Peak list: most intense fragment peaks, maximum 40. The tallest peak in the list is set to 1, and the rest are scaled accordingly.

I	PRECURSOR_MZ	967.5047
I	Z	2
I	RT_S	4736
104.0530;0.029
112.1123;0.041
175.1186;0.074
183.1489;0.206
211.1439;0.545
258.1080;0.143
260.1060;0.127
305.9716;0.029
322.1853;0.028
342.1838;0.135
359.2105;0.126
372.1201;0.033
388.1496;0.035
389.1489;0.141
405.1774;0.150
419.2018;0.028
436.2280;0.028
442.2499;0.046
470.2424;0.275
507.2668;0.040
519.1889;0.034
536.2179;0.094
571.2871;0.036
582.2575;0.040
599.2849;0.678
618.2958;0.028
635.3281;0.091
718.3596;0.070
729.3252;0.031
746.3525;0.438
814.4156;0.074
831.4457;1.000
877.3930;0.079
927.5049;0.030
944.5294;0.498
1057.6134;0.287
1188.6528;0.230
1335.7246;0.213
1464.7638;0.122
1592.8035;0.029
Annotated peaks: 104.05: immonium M, 112.11: a1, 175.12: y1, 183.15: a2, 211.14: b2, 258.11: QE internal, 260.11: MQ internal, 322.19: y2, 342.18: b3, 389.15: MQE internal, 405.18: QEF internal, 419.20: y3-NH3, 436.23: y3, 442.25: a4, 470.24: b4, 507.27: y4, 536.22: MQEF internal, 571.29: a5, 582.26: b5-NH3, 599.28: b5, 618.30: y6-NH3, 635.33: y6, 718.36: a6, 729.33: b6-NH3, 746.35: b6, 814.42: y8-NH3, 831.45: y8, 877.39: b7, 927.50: y9-NH3, 944.53: y9, 1057.61: y10, 1188.65: y11, 1335.72: y12, 1464.76: y13
Match: (+26)-LAMQEFMILPVGAANFR
Confidence in the match: 0.90
Modified residues: an acetaldehyde adduct on the N-terminus; Mass error: -0.3 ppm; Explained intensity: 95%; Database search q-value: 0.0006; From protein: Alpha-enolase (ENO1, P06733); Species: Homo sapiens; Order not shown by the fragments: L1-A2, P10-V11, G12-A13

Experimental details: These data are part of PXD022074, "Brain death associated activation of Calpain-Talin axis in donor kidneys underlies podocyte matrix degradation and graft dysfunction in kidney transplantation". Sample source (organism): Homo sapiens. Conditions of this sample: run type: fraction series; material: kidney cortex biopsy, pooled; fraction: gel slice 14. The peptides come from proteins digested with trypsin. The mass spectrometer used for acquisition was Q Exactive HF.